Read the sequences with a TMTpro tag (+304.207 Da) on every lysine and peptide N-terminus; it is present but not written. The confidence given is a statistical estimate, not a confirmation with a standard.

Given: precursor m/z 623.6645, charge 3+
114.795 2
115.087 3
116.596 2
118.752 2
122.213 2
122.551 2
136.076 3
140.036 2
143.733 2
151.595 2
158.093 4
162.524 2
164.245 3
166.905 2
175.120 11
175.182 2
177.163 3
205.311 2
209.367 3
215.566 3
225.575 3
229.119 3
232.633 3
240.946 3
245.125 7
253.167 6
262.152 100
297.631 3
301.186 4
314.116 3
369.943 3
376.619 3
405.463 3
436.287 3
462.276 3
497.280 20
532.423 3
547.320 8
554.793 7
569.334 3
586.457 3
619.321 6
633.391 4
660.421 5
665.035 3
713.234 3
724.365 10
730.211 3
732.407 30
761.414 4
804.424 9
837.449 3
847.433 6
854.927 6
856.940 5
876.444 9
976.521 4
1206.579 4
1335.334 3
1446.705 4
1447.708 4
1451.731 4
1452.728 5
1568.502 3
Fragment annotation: 175.120 [y1], 262.152 [y2], 724.365 [y6], 497.280 [y8²⁺], 554.793 [y9²⁺], 547.320 [b2], 761.414 [b4], 876.444 [b5], 804.424 [b11²⁺], 158.093 [y1-NH3], 245.125 [y2-NH3], 619.321 [y5-H2O], 976.521 [y8-NH3], 1206.579 [y10-NH3], 229.119 [internal DI]
Peptide candidates:
1. NQVDDIRSFLDSR (confident)
Modified residues: only the fixed ones; Precursor mass error: +0.2 ppm; Explained intensity: 53%; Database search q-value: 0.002; Taxon: Mus musculus; Residues the ladder does not order: N1-Q2, V3-D4, I6-R7, S8-D11

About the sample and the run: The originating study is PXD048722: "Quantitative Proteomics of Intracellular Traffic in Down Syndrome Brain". Source organism: Mus musculus. The digesting enzyme was trypsin. For these measurements the instrument was Orbitrap Fusion.